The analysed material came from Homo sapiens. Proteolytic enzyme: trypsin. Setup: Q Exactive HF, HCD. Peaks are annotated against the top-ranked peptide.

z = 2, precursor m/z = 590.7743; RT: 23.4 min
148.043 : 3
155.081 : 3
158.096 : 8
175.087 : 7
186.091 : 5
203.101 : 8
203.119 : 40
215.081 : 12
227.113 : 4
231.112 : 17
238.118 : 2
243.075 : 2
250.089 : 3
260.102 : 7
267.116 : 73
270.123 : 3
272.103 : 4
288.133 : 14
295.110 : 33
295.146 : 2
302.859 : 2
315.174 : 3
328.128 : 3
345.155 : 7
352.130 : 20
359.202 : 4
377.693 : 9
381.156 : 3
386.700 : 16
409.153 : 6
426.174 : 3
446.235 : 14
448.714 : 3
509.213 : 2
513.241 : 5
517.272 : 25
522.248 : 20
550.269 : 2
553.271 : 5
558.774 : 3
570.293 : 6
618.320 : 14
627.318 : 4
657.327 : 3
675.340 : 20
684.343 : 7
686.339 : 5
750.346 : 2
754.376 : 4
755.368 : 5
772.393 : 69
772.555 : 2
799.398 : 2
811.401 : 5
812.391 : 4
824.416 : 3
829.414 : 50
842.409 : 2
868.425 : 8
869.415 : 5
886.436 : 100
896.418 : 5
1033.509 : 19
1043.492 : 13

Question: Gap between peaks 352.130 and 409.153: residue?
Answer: gap=57.023; residue=glycine (G); residue mass=57.021

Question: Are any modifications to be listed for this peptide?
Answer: Yes - oxidation on M1.

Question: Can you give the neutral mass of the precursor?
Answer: 1179.534 Da, i.e. (m/z − 1.00728) × 2.

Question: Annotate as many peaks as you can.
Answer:
y2 +PS	203.101
y3 +R	359.202
y4 +S	446.235
y5 +A	517.272
y6 +T	618.320
y7 +G	675.340
y8 +P	772.393
y8(2+)	386.700
y9 +G	829.414
y10 +G	886.436
y11 +F	1033.509
b2 +M(+15.99)F	295.110
b3 +G	352.130
b4 +G	409.153
y7-H2O	657.327
y8-H2O	754.376
y8-NH3	755.368
y8-H2O(2+)	377.693
y9-H2O	811.401
y9-NH3	812.391
y10-H2O	868.425
y10-NH3	869.415
b2-CH4SO	231.112
b3-CH4SO	288.133
b4-CH4SO	345.155
a2	267.116
a4	381.156
precursor-CH4SO(2+)	558.774
int(GP)	155.081
int(ASR)	315.174

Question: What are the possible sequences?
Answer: M(+15.99)FGGPGTASRPS
Probability correct: 99%

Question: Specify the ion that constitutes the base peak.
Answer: That's y10 at m/z 886.436, in other words the last 10 residues (GGPGTASRPS), charge 1+.

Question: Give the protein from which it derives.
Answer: Vimentin (VIM, P08670), residues 14 to 25.

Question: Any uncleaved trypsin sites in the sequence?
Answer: It has none.

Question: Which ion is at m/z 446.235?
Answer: The ion y4 gives the peak at m/z 446.235; it corresponds to the last 4 residues (SRPS), charge 1+.